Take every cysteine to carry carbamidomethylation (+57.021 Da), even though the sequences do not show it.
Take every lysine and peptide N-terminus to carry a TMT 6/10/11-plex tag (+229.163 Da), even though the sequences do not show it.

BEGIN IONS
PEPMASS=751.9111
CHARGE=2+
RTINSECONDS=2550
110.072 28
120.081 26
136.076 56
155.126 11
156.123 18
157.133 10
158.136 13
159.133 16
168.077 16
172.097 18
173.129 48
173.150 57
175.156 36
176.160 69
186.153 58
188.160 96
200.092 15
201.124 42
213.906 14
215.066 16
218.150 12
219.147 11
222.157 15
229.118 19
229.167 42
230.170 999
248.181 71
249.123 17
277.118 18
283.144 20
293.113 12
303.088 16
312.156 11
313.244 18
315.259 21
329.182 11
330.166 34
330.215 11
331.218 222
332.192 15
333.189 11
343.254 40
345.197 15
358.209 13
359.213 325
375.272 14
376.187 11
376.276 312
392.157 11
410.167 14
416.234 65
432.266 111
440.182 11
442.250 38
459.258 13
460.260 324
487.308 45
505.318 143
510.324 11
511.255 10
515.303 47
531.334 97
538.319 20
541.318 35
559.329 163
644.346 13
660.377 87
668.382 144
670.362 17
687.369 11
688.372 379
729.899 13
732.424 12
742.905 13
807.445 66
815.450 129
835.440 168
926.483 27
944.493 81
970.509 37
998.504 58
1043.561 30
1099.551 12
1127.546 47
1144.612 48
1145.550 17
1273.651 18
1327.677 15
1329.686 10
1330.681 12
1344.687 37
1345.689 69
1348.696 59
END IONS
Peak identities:
  376.276 y1 +K
  505.318 y2 +E
  668.382 y3 +Y
  815.450 y4 +F
  944.493 y5 +E
  1043.561 y6 +V
  1144.612 y7 +T
  359.213 b1 +E
  460.260 b2 +T
  559.329 b3 +V
  688.372 b4 +E
  835.440 b5 +F
  998.504 b6 +Y
  1127.546 b7 +E
  487.308 y2-H2O
  926.483 y5-H2O
  442.250 b2-H2O
  541.318 b3-H2O
  670.362 b4-H2O
  331.218 a1
  432.266 a2
  531.334 a3
  660.377 a4
  807.445 a5
  970.509 a6
  1099.551 a7
  742.905 prec-H2O^2+
  173.129 internal TV-CO
  201.124 internal TV
  229.118 internal VE
  249.123 internal EF-CO
  277.118 internal EF
  293.113 internal YE
  312.156 internal TVE-H2O
  330.166 internal TVE
  376.187 internal VEF
  440.182 internal EFY
  120.081 immonium F
  136.076 immonium Y
  230.170 tag ion
Rank 1: ETVEFYEK
Confidence: firm
Elemental formula: C64[13C]8H109N11[15N]2O21 | Calculated mass: 1501.8070 Da | Error: +0.4 ppm | Explained intensity: 77% | Bonds covered: 7 of 7 | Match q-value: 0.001 | Protein match: Lactoylglutathione lyase (glxI, Q71KM3) | Location: 28-35 | Residues whose order the peaks leave open: none

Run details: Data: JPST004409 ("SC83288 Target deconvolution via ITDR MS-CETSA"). organism=Plasmodium falciparum. Recorded for this sample: run type: fraction series; material: live cells; treatment: SC83288 dose series and vehicle (DMSO); thermal challenge temperature: 37 °C; TMT channels: 10-point SC83288 concentration range and DMSO; fraction: 8. For digestion, trypsin was used. How were the spectra acquired? On Q Exactive, using HCD.